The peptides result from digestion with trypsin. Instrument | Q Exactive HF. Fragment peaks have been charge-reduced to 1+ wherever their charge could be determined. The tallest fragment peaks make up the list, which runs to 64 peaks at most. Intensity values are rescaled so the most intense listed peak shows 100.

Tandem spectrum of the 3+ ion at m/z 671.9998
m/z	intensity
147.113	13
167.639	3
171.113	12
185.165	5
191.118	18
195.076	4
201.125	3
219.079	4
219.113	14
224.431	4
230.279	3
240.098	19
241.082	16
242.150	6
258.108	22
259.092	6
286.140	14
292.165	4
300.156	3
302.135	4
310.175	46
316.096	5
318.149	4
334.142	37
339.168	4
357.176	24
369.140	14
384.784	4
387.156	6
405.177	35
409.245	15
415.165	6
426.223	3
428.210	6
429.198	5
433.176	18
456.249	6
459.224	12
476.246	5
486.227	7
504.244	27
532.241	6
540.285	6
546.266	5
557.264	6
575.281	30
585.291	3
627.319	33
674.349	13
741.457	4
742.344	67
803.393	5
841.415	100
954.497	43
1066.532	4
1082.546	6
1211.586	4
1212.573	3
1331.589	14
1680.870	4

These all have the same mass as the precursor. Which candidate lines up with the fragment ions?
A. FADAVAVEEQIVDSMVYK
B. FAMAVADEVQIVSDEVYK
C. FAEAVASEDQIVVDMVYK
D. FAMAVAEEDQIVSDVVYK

It's A: FADAVAVEEQIVDSMVYK. Matching the b and y ions to the spectrum gives 18 for A, 4 for B, 5 for C and 4 for D.

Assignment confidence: 99%
Peak labels: 147.113 [y1] | 310.175 [y2] | 409.245 [y3] | 540.285 [y4] | 627.319 [y5] | 742.344 [y6] | 841.415 [y7] | 954.497 [y8] | 1082.546 [y9] | 1211.586 [y10] | 1680.870 [y15] | 219.113 [b2] | 334.142 [b3] | 405.177 [b4] | 504.244 [b5] | 575.281 [b6] | 674.349 [b7] | 803.393 [b8] | 292.165 [y2-H2O] | 486.227 [b5-H2O] | 557.264 [b6-H2O] | 191.118 [a2] | 171.113 [int. AV] | 219.079 [int. SM] | 240.098 [int. EQ-H2O] | 241.082 [int. EE-H2O] | 242.150 [int. QI] | 258.108 [int. EQ] | 259.092 [int. EE] | 286.140 [int. DAV] | 300.156 [int. AVE] | 302.135 [int. VDS] | 318.149 [int. SMV] | 357.176 [int. ADAV] | 429.198 [int. AVEE] | 433.176 [int. VDSM]